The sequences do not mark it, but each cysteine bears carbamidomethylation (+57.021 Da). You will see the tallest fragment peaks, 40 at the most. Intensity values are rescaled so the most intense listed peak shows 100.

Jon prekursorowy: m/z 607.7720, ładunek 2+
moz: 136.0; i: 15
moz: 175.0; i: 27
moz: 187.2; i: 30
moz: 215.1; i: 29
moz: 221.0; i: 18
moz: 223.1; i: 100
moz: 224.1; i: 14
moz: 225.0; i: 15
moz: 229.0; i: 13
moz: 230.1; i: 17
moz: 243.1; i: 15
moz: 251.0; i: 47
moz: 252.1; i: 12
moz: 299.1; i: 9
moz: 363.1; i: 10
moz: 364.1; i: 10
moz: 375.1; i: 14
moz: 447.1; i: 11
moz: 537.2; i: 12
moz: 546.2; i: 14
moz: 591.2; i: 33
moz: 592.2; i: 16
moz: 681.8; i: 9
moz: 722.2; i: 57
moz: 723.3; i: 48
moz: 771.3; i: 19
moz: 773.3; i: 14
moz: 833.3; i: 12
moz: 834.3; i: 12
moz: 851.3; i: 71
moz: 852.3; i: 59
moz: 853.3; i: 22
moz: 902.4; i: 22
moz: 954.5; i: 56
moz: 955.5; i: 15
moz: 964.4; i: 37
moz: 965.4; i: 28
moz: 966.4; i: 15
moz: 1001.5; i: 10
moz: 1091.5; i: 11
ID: SYIEMSEAER
Confidence: 99%
Chemical formula: C50H79N13O20S
Monoisotopic mass: 1213.5285 Da
Cleavages seen: 6 of 9
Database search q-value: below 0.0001
Protein match: Phosphoenolpyruvate carboxylase (ppc, Q117S5)
Neutral mass: 1213.529 Da
Order not shown by the fragments: S1-Y2, S6-E7, A8-E9
Identified fragments: 136.0 [imm(Y)]; 175.0 [y1]; 223.1 [a2]; 251.0 [b2]; 364.1 [b3]; 375.1 [y3]; 591.2 [y5]; 592.2 [y5 isotope]; 722.2 [y6]; 833.3 [y7-H2O]; 834.3 [y7-NH3]; 851.3 [y7]; 964.4 [y8]; 965.4 [y8 isotope]

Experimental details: The sample is from Trichodesmium erythraeum IMS101. Sample details: strain: IMS101. enzyme=trypsin. MS/MS acquired on Orbitrap Fusion. Fragments were measured at unit resolution, so match them within 0.5 m/z.